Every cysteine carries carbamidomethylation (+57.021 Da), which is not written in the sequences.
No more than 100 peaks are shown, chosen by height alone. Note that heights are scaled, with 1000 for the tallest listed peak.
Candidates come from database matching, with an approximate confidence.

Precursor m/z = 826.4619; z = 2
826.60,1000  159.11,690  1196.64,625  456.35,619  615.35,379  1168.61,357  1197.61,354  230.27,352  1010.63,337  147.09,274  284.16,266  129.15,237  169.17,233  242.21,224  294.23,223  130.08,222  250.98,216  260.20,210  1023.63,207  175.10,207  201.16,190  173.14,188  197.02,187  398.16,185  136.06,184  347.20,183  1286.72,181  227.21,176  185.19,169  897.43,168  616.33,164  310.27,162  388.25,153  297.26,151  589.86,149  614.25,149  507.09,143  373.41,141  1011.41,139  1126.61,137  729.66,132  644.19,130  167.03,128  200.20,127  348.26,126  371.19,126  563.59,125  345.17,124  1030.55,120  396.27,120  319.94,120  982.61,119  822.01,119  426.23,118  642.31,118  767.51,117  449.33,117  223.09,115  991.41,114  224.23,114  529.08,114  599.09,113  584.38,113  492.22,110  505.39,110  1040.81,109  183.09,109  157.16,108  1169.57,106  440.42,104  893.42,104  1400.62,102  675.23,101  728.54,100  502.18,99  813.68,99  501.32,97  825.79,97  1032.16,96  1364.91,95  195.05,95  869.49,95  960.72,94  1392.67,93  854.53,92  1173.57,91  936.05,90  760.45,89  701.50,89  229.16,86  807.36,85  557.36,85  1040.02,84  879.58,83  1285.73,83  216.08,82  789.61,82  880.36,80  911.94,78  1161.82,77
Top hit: SREQIPDALWPVLK (high)
Mods: none
Chemical formula: C76H122N20O21
Calculated mass: 1650.9093 Da
Mass error: -0.1 ppm
Share of listed intensity explained: 28%
Cleavages seen: 7 of 13
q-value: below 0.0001
Protein match: Trehalase (MSMEG_4535, A0R0W9)
Assigned peaks:
147.09	y1 +K
260.20	y2 +L
456.35	y4 +PV
642.31	y5 +W
501.32	b4
614.25	b5 +I
897.43	b8 +PDA
1010.63	b9 +L
1196.64	b10 +W
1392.67	b12 +PV
129.15	y1-H2O
242.21	y2-H2O
227.21	b2-NH3
216.08	a2
345.17	a3
869.49	a8
159.11	imm(W)
1197.61	b10 isotope

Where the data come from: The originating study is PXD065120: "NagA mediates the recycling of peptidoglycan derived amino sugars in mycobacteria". The sample was taken from Mycolicibacterium smegmatis. Recorded for this sample: material: whole cells; medium: Middlebrook 7H9; time: mid-exponential phase (OD600 0.8); genotype: wild type. The protein sample was treated with trypsin for digestion. Run on Orbitrap Fusion. Fragment masses are of low resolution, good to about 0.5 m/z.